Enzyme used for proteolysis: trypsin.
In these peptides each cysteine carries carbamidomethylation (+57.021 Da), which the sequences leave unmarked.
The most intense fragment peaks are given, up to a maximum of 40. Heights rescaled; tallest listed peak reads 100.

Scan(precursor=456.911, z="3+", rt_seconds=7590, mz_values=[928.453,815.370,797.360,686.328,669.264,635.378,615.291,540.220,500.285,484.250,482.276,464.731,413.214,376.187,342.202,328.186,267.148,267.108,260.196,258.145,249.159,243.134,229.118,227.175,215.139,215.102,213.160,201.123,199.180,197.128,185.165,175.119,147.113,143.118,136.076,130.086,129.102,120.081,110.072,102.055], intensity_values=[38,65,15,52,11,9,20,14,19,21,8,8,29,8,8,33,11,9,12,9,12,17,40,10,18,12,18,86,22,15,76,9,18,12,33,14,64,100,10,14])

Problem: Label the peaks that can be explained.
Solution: 147.113 is y1 +K, 413.214 is y3 +HE, 484.250 is y4 +A, 615.291 is y5 +M, 686.328 is y6 +A, 815.370 is y7 +E, 928.453 is y8 +I, 464.731 is y8^2, 213.160 is b2 +IV, 328.186 is b3 +D, 129.102 is y1-18, 130.086 is y1-17, 258.145 is y2-18, 797.360 is y7-18, 185.165 is a2, 199.180 is internal II-28, 201.123 is internal DI-28, 215.102 is internal VD, 215.139 is internal IE-28, 227.175 is internal II, 229.118 is internal DI, 243.134 is internal IE, 267.108 is internal HE, 342.202 is internal DII, 102.055 is imm(E), 110.072 is imm(H)

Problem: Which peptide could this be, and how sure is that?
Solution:
- IVDIIEAMAHEK, probability 99%

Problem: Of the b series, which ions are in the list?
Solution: b2 and b3.

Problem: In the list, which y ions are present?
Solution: y1, y3, y4, y5, y6, y7 and y8.